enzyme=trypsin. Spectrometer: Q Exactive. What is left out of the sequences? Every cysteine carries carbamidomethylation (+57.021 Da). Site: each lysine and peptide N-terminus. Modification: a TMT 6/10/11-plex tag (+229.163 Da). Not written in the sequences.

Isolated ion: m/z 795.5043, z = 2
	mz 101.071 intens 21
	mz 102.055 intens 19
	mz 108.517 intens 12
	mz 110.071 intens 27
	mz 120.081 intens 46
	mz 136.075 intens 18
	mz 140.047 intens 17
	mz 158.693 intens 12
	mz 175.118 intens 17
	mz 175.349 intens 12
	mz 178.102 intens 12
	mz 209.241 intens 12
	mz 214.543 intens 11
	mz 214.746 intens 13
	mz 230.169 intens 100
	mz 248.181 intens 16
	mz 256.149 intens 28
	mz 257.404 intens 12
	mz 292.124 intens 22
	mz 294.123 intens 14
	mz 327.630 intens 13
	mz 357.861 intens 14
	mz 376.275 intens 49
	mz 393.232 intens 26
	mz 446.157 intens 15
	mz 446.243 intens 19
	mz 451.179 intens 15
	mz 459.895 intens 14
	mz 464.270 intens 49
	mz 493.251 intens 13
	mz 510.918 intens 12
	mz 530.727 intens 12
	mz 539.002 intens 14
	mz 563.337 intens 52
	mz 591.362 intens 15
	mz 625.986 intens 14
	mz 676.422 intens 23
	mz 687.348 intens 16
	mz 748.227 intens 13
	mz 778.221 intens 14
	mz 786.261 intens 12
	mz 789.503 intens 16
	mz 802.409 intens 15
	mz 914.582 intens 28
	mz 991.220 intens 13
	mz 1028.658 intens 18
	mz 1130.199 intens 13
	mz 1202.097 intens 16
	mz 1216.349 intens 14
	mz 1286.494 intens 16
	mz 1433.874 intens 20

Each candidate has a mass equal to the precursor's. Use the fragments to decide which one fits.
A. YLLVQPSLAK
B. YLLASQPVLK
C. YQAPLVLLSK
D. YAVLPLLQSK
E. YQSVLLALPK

YAVLPLLQSK, candidate D. Matched b and y ions by option: 2 for A, 2 for B, 2 for C, 7 for D and 2 for E.

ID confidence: 0.98
Ions assigned:
- imm. Q, 101.071
- imm. Y, 136.075
- whole tag, 230.169
- y1, 376.275
- b1, 393.232
- b2, 464.270
- b3, 563.337
- y3, 591.362
- b4, 676.422
- y6, 914.582